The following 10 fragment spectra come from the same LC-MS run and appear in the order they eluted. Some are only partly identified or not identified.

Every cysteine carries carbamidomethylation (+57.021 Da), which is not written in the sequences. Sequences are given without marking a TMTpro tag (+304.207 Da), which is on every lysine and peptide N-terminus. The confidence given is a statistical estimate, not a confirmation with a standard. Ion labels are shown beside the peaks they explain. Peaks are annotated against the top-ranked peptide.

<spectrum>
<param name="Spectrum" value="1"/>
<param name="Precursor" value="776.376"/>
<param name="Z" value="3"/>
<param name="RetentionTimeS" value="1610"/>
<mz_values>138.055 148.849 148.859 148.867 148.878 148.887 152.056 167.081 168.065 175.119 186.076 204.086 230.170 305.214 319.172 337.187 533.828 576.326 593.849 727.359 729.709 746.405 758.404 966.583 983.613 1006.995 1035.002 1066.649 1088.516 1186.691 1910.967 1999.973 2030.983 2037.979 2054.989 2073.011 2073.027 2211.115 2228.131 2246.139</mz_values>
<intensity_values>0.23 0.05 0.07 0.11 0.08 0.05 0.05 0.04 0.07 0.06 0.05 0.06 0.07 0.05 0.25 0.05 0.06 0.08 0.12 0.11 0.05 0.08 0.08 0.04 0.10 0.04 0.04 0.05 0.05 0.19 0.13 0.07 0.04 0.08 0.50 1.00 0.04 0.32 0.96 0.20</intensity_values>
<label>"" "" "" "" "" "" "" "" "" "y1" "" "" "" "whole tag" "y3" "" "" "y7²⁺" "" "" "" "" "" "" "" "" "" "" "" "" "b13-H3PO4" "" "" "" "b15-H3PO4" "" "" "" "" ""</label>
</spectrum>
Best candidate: AAS[Phospho]SESSGDREKDSGR
Match probability: 20%
Alternative assignments: AASS[Phospho]ESSGDREKDSGR 20%; AASSES[Phospho]SGDREKDSGR 10%; AASSESS[Phospho]GDREKDSGR 5%
Same sequence; the site is what is uncertain.

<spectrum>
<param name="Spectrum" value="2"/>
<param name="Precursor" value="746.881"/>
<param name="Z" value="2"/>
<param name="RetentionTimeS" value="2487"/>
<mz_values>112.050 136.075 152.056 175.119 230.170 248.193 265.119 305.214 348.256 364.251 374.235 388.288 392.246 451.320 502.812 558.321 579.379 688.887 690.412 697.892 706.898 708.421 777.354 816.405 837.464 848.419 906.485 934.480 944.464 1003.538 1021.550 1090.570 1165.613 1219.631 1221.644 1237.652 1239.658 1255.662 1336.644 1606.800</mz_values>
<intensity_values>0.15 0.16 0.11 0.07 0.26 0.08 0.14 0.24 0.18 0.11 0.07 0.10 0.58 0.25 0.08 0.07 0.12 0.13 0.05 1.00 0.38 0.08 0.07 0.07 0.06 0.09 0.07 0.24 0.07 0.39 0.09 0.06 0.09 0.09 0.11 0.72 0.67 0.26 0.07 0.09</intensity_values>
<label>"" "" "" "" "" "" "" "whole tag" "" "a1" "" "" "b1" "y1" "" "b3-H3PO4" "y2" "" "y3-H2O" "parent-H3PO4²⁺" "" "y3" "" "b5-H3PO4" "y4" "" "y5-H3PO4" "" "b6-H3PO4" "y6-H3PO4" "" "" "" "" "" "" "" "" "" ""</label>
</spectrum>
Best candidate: SPS[Phospho]EEQK
Match probability: 95%

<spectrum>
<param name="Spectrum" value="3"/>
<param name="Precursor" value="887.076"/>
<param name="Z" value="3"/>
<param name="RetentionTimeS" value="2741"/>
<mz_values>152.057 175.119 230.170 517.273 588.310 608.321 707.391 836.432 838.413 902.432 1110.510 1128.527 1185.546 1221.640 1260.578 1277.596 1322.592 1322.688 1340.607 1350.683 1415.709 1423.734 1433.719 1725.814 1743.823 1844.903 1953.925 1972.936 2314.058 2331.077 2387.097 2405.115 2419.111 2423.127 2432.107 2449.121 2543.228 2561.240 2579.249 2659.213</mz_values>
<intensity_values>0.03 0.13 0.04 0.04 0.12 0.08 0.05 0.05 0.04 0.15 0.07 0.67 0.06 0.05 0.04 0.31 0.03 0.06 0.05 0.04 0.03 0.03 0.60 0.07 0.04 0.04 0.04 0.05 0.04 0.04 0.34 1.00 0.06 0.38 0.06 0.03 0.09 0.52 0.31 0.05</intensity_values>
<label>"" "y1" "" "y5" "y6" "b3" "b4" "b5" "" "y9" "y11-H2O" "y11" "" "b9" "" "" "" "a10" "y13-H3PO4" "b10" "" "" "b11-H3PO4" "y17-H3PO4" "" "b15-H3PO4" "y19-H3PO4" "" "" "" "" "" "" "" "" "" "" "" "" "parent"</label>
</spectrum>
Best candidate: SSEVESAARET[Phospho]PEGQEAAAAER
Match probability: 99%

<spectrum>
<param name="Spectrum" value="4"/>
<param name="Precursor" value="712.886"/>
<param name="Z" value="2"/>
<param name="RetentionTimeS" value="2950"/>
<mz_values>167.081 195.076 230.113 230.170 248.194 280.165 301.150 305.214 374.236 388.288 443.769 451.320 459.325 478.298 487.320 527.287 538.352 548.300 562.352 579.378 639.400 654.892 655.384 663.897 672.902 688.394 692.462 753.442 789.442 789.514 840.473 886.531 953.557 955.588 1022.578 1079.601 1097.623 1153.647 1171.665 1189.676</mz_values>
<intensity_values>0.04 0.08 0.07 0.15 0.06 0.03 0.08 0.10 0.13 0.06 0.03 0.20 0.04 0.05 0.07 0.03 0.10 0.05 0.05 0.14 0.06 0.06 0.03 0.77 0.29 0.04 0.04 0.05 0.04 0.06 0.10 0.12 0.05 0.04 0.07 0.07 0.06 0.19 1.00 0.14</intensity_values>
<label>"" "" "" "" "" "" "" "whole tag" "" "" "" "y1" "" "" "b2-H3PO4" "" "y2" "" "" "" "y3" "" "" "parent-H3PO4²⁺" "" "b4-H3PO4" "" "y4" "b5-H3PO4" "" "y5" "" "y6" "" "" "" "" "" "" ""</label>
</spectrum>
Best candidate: S[Phospho]ISNTSK
Match probability: 99%

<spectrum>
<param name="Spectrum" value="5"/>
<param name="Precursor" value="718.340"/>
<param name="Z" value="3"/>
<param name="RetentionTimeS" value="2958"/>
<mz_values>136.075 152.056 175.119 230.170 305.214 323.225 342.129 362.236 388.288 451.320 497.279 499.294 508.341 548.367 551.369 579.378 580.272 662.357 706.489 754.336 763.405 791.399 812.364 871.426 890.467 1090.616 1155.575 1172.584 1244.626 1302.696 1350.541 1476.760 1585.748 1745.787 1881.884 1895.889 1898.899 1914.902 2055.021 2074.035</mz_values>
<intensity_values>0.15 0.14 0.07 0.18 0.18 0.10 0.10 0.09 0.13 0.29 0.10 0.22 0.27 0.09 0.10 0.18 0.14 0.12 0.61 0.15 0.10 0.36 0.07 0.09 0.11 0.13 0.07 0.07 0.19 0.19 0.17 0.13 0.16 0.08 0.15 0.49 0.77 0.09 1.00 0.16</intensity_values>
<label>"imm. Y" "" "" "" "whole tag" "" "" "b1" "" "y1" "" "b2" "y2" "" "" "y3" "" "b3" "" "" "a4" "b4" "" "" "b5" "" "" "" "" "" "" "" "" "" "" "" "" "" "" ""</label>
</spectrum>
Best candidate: GHYEVT[Phospho]GSDDEAGK
Match probability: 50%
Alternative assignments: GHYEVTGS[Phospho]DDEAGK 50%
Same sequence; the site is what is uncertain.

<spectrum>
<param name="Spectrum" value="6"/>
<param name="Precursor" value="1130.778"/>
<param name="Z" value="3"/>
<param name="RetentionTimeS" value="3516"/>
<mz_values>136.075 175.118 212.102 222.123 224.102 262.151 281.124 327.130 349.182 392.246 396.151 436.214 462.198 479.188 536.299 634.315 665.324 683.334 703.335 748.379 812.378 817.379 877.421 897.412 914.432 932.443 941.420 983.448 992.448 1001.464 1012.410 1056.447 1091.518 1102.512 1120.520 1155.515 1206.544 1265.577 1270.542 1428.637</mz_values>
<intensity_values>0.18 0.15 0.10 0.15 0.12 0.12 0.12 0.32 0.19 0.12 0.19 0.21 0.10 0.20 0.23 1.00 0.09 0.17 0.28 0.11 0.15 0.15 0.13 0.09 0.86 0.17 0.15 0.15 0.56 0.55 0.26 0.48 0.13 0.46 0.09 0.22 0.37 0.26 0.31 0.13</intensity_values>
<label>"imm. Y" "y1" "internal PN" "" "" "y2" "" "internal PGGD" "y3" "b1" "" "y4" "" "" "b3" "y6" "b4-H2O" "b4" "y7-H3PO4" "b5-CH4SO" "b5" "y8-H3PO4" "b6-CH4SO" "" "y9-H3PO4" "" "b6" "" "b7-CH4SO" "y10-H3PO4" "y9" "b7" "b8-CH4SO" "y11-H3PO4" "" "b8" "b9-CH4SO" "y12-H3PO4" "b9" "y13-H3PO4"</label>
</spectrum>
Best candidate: SGSM[Oxidation]EEDVDTS[Phospho]PGGDYYTSPNS[Phospho]PTSSSR
Match probability: 85%
Alternative assignments: SGSM[Oxidation]EEDVDT[Phospho]SPGGDYYTSPNS[Phospho]PTSSSR 10%
Same sequence; the site is what is uncertain.

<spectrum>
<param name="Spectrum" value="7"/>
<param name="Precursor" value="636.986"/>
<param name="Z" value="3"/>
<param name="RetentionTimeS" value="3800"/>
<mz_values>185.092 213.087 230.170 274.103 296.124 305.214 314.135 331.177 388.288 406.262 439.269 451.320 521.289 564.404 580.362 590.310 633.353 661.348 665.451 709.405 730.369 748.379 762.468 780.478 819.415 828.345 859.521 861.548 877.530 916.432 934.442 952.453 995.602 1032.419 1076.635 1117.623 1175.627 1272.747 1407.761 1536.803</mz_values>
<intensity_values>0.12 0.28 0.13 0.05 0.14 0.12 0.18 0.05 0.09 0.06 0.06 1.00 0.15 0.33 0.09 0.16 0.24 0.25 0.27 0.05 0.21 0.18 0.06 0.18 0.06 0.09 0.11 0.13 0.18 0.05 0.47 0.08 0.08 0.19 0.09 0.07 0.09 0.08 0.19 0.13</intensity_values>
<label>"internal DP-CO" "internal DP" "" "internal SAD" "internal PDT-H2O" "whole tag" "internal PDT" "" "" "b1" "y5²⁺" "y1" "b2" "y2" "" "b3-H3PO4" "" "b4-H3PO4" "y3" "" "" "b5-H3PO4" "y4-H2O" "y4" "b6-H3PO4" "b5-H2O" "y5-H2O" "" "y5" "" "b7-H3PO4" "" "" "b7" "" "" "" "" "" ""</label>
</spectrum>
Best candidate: TDS[Phospho]ASADPDTLK
Match probability: 98%

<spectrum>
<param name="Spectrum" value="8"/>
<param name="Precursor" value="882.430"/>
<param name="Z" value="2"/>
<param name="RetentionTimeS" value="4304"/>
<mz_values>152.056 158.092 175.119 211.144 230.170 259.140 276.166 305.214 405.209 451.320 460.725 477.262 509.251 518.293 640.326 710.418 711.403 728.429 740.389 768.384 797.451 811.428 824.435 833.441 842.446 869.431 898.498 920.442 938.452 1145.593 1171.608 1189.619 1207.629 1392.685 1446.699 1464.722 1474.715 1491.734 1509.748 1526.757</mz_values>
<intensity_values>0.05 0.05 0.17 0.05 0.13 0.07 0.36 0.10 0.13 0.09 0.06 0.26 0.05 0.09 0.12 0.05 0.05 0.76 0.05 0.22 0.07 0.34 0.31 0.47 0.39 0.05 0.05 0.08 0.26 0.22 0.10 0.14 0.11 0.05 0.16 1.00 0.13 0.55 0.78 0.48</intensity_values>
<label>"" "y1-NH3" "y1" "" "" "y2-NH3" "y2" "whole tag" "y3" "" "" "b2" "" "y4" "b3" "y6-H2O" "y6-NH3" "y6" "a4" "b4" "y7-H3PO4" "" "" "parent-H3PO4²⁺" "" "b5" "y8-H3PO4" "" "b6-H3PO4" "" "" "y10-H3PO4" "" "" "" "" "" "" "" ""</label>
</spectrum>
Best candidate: GDYQTS[Phospho]PLLETR
Match probability: 99%

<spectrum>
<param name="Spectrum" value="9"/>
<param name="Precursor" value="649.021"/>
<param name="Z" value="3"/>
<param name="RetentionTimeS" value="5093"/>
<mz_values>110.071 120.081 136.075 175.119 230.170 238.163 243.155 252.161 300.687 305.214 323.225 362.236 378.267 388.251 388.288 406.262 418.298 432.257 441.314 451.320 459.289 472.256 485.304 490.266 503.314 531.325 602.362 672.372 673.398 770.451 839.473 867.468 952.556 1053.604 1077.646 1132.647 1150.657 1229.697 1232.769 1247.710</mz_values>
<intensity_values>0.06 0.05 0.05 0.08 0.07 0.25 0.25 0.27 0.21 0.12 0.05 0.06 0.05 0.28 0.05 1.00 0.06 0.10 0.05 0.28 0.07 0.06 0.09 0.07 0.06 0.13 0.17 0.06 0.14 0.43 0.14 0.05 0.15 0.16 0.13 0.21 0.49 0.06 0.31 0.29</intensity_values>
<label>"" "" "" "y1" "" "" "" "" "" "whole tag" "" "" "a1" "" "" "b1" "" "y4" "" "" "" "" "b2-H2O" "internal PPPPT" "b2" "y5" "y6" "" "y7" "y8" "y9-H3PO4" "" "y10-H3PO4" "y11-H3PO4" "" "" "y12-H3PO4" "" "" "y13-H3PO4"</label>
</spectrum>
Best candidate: TPPPPTLS[Phospho]PAAVTVGR
Match probability: 99%

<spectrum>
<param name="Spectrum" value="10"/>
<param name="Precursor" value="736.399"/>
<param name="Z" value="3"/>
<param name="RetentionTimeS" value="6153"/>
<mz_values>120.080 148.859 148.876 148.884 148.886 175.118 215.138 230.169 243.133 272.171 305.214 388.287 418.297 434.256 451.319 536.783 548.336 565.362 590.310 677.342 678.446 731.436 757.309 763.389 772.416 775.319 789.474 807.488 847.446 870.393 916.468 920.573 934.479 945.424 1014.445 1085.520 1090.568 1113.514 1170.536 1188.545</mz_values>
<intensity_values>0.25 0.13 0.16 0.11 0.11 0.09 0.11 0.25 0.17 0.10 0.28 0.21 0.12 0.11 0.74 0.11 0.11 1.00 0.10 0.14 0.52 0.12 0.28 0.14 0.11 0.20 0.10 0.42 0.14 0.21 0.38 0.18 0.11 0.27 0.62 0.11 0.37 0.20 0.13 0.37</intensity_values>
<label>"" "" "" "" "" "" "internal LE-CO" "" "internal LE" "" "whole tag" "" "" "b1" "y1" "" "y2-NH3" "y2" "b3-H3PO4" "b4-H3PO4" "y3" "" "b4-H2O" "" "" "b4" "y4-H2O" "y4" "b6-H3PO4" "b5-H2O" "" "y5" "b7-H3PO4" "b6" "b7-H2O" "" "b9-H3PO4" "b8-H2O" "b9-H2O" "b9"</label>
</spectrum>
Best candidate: ES[Phospho]SSLGSVGVLEINK
Match probability: 80%
Alternative assignments: ESS[Phospho]SLGSVGVLEINK 15%
Same sequence; the site is what is uncertain.

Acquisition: The specimen is from Mus musculus. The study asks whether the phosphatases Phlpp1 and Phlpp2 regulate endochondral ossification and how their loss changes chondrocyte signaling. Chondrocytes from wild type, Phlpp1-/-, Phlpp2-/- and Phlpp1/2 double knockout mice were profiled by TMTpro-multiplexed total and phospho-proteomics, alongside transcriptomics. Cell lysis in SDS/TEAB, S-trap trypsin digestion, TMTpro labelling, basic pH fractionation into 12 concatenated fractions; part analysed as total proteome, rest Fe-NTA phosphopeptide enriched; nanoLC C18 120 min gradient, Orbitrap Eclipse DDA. Experimental condition: material: chondrocytes; extract: phosphopeptide enriched (Fe-NTA); fraction: 10. Proteolysis was carried out with trypsin.